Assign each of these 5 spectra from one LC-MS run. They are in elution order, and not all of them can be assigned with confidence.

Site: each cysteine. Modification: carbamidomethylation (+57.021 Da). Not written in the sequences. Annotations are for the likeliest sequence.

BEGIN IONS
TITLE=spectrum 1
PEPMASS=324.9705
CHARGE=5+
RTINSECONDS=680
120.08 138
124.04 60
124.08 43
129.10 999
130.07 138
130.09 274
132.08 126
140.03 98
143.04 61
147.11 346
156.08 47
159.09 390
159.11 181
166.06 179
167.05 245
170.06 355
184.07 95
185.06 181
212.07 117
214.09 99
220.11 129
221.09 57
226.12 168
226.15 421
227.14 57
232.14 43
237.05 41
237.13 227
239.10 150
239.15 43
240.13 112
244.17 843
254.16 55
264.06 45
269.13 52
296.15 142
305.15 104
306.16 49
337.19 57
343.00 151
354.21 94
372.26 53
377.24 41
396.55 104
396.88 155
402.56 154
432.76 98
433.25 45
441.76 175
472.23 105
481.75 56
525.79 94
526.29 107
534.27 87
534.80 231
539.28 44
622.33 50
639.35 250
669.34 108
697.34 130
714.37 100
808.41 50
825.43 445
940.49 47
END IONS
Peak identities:
147.11 y1
244.17 y2
372.26 y3
377.24 y6^2
441.76 y7^2
534.80 y8^2
402.56 y9^3
129.10 y1-H2O
130.09 y1-NH3
226.15 y2-H2O
227.14 y2-NH3
432.76 y7-H2O^2
433.25 y7-NH3^2
525.79 y8-H2O^2
526.29 y8-NH3^2
212.07 b2-H2O
354.21 int. PQK
472.23 int. WER
159.09 Imm-W
Sequence: DNSVHWERPQKPK
Estimated confidence: 99%
Explained intensity: 47%
Backbone bonds with an ion: 7 of 12

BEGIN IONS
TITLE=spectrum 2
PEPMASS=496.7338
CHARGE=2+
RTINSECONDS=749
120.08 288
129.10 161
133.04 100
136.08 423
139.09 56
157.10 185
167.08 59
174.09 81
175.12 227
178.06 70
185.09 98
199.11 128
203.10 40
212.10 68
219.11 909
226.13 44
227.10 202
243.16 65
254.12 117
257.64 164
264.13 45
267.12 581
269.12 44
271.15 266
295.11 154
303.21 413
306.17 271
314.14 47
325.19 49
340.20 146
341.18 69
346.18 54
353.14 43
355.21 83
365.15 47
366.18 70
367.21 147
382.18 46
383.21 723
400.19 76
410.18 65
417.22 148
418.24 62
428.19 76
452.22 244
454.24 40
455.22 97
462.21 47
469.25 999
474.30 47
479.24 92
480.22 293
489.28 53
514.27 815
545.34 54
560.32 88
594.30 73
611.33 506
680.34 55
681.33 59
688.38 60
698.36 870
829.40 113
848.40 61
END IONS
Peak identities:
175.12 y1
346.18 y3
417.22 y4
514.27 y5
257.64 y5^2
611.33 y6
306.17 y6^2
698.36 y7
829.40 y8
295.11 b2
271.15 y2-H2O
400.19 y4-NH3
594.30 y6-NH3
680.34 y7-H2O
681.33 y7-NH3
267.12 a2
136.08 Imm-Y
Sequence: YMSPPAGNR
Estimated confidence: 99%
Explained intensity: 41%
Backbone bonds with an ion: 7 of 8

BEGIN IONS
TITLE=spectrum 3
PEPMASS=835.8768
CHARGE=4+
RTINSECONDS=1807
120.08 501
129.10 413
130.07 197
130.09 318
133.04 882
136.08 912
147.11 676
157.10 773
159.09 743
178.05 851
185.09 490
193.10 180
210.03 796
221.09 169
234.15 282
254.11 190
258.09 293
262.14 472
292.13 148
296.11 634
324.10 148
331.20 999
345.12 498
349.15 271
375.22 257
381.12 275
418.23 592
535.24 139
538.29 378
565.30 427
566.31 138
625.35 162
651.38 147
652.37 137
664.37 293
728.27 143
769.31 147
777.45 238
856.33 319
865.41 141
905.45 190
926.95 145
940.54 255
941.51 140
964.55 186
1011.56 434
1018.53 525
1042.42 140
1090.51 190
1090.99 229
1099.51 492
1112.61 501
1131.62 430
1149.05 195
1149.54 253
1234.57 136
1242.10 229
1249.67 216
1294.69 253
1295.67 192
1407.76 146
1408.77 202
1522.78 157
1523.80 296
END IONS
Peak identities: no ion series assigned
Sequence: no peptide assigned
A peptide near this m/z would explain some peaks: SPCYGYQWVSEEHEEAHHTAYLVFSPSK [z=4] - y1 147.11, b2 185.09, y2 234.15, y3 331.20, b3 345.12, y4 418.23, y5 565.30, y6 664.37, b6 728.27, y7 777.45, b7 856.33, y9 1011.56

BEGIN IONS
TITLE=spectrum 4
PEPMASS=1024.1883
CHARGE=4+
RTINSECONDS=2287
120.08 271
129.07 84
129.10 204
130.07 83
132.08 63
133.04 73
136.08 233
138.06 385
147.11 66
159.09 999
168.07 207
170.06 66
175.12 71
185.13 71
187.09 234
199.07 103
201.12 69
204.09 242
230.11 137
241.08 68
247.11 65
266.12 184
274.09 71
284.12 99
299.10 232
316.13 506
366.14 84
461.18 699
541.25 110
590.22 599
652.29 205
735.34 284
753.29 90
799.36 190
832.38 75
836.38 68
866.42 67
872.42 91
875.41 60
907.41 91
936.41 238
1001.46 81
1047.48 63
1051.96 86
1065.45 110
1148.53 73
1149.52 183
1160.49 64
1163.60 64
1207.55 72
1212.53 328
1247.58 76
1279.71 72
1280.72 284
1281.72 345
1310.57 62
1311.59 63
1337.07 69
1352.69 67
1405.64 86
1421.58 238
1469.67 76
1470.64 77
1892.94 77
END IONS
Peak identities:
175.12 y1
652.29 y5
799.36 y6
936.41 y7
1065.45 y8
1212.53 y9
1311.59 y10
1469.67 y12
735.34 y12^2
907.41 y16^2
1051.96 y18^2
1337.07 y23^2
461.18 b3
590.22 b4
753.29 b5
1421.58 b10
872.42 y7-CH4SO
1001.46 y8-CH4SO
1148.53 y9-CH4SO
875.41 y16-CH4SO^2
247.11 a2
201.12 int. SL
266.12 int. QH
316.13 int. WE
541.25 int. QFQH
120.08 Imm-F
133.04 Imm-C(cam)
136.08 Imm-Y
159.09 Imm-W
Sequence: [Gln->pyro-Glu]-QYWEYQFQHQPSQEECEGSSLSAVFEHFAMM[Oxidation]QR
Estimated confidence: 50%
Alternatives: [Gln->pyro-Glu]-QYWEYQFQHQPSQEECEGSSLSAVFEHFAM[Oxidation]MQR [40%]
The fragments leave the site open.

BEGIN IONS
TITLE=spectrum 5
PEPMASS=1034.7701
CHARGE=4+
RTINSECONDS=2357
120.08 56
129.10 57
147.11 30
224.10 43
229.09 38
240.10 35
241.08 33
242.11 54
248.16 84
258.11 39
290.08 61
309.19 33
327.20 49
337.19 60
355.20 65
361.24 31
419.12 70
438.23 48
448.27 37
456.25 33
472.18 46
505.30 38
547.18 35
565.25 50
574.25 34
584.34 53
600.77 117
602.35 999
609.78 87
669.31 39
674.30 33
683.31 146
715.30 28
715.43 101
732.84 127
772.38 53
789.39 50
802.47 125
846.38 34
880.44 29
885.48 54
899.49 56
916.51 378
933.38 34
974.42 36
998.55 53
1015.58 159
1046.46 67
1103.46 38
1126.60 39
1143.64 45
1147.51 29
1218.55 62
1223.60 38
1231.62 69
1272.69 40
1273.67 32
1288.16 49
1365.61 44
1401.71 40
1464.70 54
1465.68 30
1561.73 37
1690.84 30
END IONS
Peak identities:
147.11 y1
248.16 y2
361.24 y3
448.27 y4
505.30 y5
602.35 y6
715.43 y7
802.47 y8
916.51 y9
1015.58 y10
1143.64 y11
1272.69 y12
1401.71 y13
1561.73 y14
1223.60 y22^2
229.09 b2
472.18 b4
715.30 b6
933.38 b8
1046.46 b9
1147.51 b10
574.25 b10^2
1218.55 b11
609.78 b11^2
1365.61 b12
683.31 b12^2
1464.70 b13
732.84 b13^2
789.39 b14^2
1690.84 b15
1231.62 b22^2
1288.16 b23^2
129.10 y1-H2O
584.34 y6-H2O
899.49 y9-NH3
998.55 y10-NH3
1126.60 y11-NH3
772.38 y14-H2O^2
565.25 b10-H2O^2
600.77 b11-H2O^2
674.30 b12-H2O^2
880.44 b16-H2O^2
224.10 int. PGS-H2O
240.10 int. QE-H2O
242.11 int. PGS
258.11 int. QE
290.08 int. CE
355.20 int. SLPG
419.12 int. CEE
456.25 int. PGSIT
547.18 int. CEEQ
120.08 Imm-F
Sequence: NNNEKDM[Oxidation]ALTAFVLISLQEAKDICEEQVNSLPGSITK
Estimated confidence: 99%
Explained intensity: 90%
Backbone bonds with an ion: 26 of 36

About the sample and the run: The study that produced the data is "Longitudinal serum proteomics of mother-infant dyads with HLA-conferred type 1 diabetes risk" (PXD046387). Species sampled: Homo sapiens. Conditions of this sample: material: serum; clinical group: HLA-conferred type 1 diabetes risk. The proteins had been digested by trypsin. Data were collected with HCD fragmentation on Q Exactive HF.